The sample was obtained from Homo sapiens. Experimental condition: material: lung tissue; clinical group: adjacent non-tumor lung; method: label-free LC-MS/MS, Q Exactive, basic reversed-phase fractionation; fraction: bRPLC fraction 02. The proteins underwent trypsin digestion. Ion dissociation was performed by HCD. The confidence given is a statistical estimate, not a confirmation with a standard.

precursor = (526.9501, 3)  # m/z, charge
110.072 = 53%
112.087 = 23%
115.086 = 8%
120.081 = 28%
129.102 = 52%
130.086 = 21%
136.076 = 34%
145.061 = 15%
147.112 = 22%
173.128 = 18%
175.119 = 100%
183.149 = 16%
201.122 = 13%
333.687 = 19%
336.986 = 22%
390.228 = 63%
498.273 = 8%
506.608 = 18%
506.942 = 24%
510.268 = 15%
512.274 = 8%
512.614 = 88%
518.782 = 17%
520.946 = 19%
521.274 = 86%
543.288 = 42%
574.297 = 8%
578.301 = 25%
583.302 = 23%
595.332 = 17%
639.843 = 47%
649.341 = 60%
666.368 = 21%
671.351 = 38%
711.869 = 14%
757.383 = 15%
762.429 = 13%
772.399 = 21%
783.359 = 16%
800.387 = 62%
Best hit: [Carbamyl]-TRLEQEIATYRR (confidence 0.99)
Modifications: carbamylation on the N-terminus
Formula: C66H111N23O22
Backbone bonds with an ion: 9 of 11
Fragment ions: [(175.119, "y1"), (595.332, "y4"), (666.368, "y5"), (333.687, "y5 2+"), (390.228, "y6 2+"), (518.782, "y8 2+"), (583.302, "y9 2+"), (639.843, "y10 2+"), (145.061, "b1"), (543.288, "b4"), (671.351, "b5"), (800.387, "b6"), (578.301, "y4-NH3"), (649.341, "y5-NH3"), (762.429, "y6-NH3"), (510.268, "y8-NH3 2+"), (574.297, "y9-H2O 2+"), (783.359, "b6-NH3"), (772.399, "a6"), (520.946, "p-H2O 3+"), (521.274, "p-NH3 3+"), (112.087, "imm. R-NH3"), (136.076, "imm. Y")]